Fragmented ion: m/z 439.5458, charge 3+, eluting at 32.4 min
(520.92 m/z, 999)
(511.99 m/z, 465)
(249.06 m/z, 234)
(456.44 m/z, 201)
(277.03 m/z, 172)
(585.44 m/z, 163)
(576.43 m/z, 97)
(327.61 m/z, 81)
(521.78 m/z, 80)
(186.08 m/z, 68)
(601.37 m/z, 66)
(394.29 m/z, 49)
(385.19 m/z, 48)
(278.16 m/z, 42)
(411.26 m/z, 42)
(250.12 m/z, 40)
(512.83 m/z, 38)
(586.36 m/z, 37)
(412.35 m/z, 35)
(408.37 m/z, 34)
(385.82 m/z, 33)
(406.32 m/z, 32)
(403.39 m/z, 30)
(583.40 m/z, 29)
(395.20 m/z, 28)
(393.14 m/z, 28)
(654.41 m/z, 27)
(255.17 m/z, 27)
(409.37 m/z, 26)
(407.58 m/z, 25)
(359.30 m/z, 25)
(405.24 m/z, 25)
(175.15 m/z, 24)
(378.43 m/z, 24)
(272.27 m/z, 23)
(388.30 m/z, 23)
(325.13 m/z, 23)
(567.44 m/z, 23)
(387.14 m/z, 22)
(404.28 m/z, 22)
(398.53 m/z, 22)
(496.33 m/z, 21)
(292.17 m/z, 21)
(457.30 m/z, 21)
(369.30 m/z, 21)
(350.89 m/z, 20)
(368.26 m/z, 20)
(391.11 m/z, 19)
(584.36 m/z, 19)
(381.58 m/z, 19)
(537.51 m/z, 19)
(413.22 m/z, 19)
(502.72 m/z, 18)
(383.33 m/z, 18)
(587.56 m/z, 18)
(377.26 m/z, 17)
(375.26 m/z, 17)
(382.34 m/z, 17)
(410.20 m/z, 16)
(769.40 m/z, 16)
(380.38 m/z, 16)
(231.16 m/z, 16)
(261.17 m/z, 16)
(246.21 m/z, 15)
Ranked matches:
1) FEEAADASHIAR (confidence 99%)
Modified residues: none | Theoretical neutral mass: 1315.6157 Da | Mass error: -0.1 ppm | Cleavages seen: 8 of 11 | From protein: U2 splicing auxiliary factor (TCDM_09941, V5D4H1) | Residues: 105-116 | Taxon: Trypanosoma cruzi | Residues the ladder does not order: A4-D6, I10-A11
Annotated peaks:
  175.15 y1 +R
  359.30 y3 +IA
  496.33 y4 +H
  583.40 y5 +S
  654.41 y6 +A
  327.61 y6^2
  456.44 y9^2 +AAD
  520.92 y10^2 +E
  585.44 y11^2 +E
  277.03 b2 +FE
  406.32 b3 +E
  511.99 y10-18^2
  576.43 y11-18^2
  249.06 a2 or y4^2

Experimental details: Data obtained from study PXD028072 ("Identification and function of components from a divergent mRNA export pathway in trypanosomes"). The sample material stems from Trypanosoma cruzi Dm28c. Protease for the digest: trypsin. Spectra were acquired on LTQ Orbitrap XL ETD. Fragment tolerance: 0.5 m/z.